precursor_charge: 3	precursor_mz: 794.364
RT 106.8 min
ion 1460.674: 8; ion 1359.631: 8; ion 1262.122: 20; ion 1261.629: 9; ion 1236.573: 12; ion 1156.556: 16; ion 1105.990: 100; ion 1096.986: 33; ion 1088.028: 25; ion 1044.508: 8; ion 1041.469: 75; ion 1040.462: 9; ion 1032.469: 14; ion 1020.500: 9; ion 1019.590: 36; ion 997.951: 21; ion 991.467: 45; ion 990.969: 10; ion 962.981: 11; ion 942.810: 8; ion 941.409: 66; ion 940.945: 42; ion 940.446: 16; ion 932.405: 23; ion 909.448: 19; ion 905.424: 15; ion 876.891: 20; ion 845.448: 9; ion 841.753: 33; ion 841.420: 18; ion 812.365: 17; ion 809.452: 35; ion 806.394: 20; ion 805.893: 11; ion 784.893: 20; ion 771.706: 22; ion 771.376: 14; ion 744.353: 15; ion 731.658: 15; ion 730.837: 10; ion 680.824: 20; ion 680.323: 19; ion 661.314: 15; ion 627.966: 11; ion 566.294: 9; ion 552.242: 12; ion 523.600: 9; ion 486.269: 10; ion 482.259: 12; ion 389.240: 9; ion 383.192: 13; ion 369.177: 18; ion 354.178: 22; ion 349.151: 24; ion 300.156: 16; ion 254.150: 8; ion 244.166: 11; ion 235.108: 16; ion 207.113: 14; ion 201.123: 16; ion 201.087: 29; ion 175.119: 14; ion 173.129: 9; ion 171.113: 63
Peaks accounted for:
486.269 y4
744.353 y6 +EE
1020.500 y8 +YI
1236.573 y10 +SE
1460.674 y12 +SH
730.837 y12²⁺
812.365 y13²⁺ +Y
876.891 y14²⁺ +Q(+0.98)
941.409 y15²⁺ +E
997.951 y16²⁺ +I
1041.469 y17²⁺ +S
1105.990 y18²⁺ +E
171.113 b2 +AV
300.156 b3 +E
932.405 y15-H2O²⁺
1032.469 y17-H2O²⁺
1096.986 y18-H2O²⁺
369.177 b4-H2O
482.259 b5-H2O
173.129 int(SI-CO)
201.123 int(SI)
Peptide: AVESIEQ(+0.98)YSHSEYIEEHTTK (confidence 0.99)
Chemical formula: C103H153N25O40

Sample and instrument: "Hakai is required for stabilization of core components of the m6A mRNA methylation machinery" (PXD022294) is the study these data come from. The sample was prepared from Drosophila melanogaster. The study asks how the E3 ubiquitin ligase Hakai contributes to the m6A mRNA methyltransferase complex in Drosophila S2R+ cells. Proteome analyses compared Hakai-depleted cells with lacZ dsRNA control cells using SILAC forward and reverse label swaps, and label-free proteomes were acquired for control knockdowns. The sample: strain: S2R+; material: cells; genotype: control knockdown (lacZ dsRNA). The proteins had been digested by trypsin. The instrument was Q Exactive Plus, and the fragmentation method was HCD.